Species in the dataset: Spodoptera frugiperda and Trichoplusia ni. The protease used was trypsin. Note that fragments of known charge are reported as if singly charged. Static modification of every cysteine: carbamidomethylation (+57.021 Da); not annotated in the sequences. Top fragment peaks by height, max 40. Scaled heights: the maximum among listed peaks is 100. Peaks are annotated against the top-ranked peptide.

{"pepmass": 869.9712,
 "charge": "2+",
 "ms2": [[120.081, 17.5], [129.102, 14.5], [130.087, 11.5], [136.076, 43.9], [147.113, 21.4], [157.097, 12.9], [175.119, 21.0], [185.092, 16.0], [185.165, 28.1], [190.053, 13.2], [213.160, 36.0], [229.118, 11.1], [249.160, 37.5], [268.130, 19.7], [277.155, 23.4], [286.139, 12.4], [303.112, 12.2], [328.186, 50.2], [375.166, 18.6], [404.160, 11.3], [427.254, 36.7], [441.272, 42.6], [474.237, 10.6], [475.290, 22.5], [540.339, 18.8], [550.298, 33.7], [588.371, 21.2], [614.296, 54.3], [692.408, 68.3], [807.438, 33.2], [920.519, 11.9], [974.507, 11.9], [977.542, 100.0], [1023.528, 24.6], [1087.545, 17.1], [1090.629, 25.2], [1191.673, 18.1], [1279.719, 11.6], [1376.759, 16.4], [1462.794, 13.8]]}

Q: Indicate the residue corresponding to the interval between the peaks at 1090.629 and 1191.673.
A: The interval measures 101.044 and matches threonine (T), residue mass 101.048.

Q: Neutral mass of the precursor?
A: From (m/z − 1.00728) × 2 we get 1737.928 Da.

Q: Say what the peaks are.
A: 175.119 = y1, 692.408 = y6, 807.438 = y7, 920.519 = y8, 977.542 = y9, 1090.629 = y10, 1191.673 = y11, 1462.794 = y14, 277.155 = b2, 249.160 = a2, 157.097 = int. SP-CO, 185.092 = int. SP, 229.118 = int. ID, 268.130 = int. PST-H2O, 286.139 = int. PST, 120.081 = immonium F, 136.076 = immonium Y

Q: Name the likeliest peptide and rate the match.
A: LYSPSTLGIDGFLLSR - very high, 99%

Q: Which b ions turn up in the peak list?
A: b2.